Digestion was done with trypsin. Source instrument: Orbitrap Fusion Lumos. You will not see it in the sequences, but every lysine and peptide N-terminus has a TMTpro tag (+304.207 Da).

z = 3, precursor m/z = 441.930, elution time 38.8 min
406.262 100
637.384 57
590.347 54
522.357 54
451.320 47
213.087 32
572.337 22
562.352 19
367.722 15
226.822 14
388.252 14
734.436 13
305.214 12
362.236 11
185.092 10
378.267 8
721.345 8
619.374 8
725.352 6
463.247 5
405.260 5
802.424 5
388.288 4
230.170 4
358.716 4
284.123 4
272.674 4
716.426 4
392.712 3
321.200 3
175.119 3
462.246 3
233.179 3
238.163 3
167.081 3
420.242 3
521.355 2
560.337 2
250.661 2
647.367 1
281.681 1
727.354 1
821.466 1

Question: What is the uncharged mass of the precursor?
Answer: 1322.768 Da, obtained as 3 × (m/z − 1.00728).

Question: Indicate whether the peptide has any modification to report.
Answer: No, none.

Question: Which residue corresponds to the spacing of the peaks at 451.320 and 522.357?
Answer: The residue matching the gap of 71.037 is alanine (A), residue mass 71.037.

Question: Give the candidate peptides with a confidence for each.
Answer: TPSPDAK
Confidence in the match: near certain

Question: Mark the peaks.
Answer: 451.320 y1 | 522.357 y2 | 637.384 y3 | 734.436 y4 | 367.722 y4++ | 821.466 y5 | 406.262 b1 | 590.347 b3 | 802.424 b5 | 619.374 y3-H2O | 716.426 y4-H2O | 358.716 y4-H2O++ | 572.337 b3-H2O | 378.267 a1 | 562.352 a3 | 167.081 internal-PS-H2O | 185.092 internal-PS | 213.087 internal-PD | 284.123 internal-PDA | 305.214 tag ion

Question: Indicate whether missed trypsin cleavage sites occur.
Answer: No site was missed.

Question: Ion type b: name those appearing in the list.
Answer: b1, b3 and b5.

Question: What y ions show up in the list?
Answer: y1, y2, y3, y4 and y5.

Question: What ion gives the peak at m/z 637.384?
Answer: That peak, m/z 637.384, is y3: the last 3 residues (DAK), charge 1+.